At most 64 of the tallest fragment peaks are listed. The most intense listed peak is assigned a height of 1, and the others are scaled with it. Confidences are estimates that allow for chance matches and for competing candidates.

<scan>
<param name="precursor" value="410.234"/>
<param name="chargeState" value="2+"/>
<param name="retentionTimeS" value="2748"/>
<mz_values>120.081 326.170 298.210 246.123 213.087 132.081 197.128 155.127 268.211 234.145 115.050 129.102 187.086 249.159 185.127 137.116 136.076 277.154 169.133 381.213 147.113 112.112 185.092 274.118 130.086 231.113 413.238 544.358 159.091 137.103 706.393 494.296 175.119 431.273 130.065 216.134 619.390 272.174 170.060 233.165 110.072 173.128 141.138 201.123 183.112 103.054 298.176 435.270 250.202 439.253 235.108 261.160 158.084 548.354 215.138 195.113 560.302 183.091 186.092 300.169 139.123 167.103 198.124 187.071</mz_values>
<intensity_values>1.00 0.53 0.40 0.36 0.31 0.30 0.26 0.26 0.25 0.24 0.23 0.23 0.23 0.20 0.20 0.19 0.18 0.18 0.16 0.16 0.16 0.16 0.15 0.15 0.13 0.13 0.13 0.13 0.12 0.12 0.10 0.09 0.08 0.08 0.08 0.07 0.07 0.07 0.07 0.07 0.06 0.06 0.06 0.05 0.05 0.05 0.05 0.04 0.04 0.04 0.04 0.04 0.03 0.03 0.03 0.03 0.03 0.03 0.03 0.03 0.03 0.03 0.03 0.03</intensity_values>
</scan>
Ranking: {"(+26)-IGELFSK": "90%"}
Modifications: an acetaldehyde adduct on the N-terminus; Explained intensity: 37%; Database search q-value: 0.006; Protein's organism: Homo sapiens; Neutral mass: 818.453 Da; Residues the ladder does not order: I1-G2
Fragment annotation: 147.113 (y1), 234.145 (y2), 381.213 (y3), 494.296 (y4), 197.128 (b2), 326.170 (b3), 439.253 (b4), 129.102 (y1-H2O), 130.086 (y1-NH3), 216.134 (y2-H2O), 112.112 (a1), 169.133 (a2), 298.176 (a3), 120.081 (immonium F)

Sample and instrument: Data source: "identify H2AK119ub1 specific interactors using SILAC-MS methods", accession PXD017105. The biological material was derived from Homo sapiens. Digestion protease: trypsin. Spectra from Q Exactive, fragmentation method HCD.